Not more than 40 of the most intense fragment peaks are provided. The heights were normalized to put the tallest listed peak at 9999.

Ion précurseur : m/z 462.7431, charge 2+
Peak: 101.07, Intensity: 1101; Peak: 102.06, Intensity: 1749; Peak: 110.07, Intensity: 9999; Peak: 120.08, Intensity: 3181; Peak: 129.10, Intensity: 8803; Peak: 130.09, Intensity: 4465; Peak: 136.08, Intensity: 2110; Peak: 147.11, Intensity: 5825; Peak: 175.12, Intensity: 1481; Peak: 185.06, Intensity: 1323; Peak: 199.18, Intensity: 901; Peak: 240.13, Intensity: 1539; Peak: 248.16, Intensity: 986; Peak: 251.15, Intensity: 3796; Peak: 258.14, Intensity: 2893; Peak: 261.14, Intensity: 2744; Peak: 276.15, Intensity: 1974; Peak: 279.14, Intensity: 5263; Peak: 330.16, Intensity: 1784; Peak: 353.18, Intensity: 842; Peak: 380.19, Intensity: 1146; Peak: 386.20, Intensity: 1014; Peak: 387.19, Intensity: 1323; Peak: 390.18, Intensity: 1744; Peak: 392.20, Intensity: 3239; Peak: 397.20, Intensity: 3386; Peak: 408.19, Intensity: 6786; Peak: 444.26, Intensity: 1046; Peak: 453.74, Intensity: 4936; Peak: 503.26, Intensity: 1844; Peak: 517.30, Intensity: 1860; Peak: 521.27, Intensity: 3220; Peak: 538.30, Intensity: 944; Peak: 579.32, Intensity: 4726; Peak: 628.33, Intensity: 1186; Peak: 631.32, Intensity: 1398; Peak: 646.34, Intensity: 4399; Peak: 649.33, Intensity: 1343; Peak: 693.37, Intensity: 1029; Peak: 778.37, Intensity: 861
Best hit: [Formyl]-LHELQEK
Confidence in the match: 0.85
Elemental formula: C40H65N11O14; Matched intensity: 75%; Bond coverage: 6 of 6; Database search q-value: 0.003; Protein's organism: Homo sapiens; Order not fixed by the main ion series: none
Annotation: 101.07 (imm. Q), 102.06 (imm. E), 110.07 (imm. H), 129.10 (y1-H2O+), 130.09 (y1-NH3+), 147.11 (y1+), 251.15 (a2+), 258.14 (y2-H2O+), 276.15 (y2+), 279.14 (b2+), 380.19 (a3+), 386.20 (y3-H2O+), 387.19 (y3-NH3+), 390.18 (b3-H2O+), 392.20 (y6++), 408.19 (b3+), 453.74 (p-H2O++), 503.26 (b4-H2O+), 517.30 (y4+), 521.27 (b4+), 628.33 (y5-H2O+), 631.32 (b5-H2O+), 646.34 (y5+), 649.33 (b5+), 778.37 (b6+)

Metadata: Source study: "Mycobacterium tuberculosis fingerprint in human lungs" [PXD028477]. Organisms in this study: Homo sapiens and Mycobacterium tuberculosis H37Rv. Sample conditions: material: exhaled breath condensate; extract: total protein, trypsin digest. The protein sample was treated with trypsin for digestion. Note that the instrument was Q Exactive HF-X.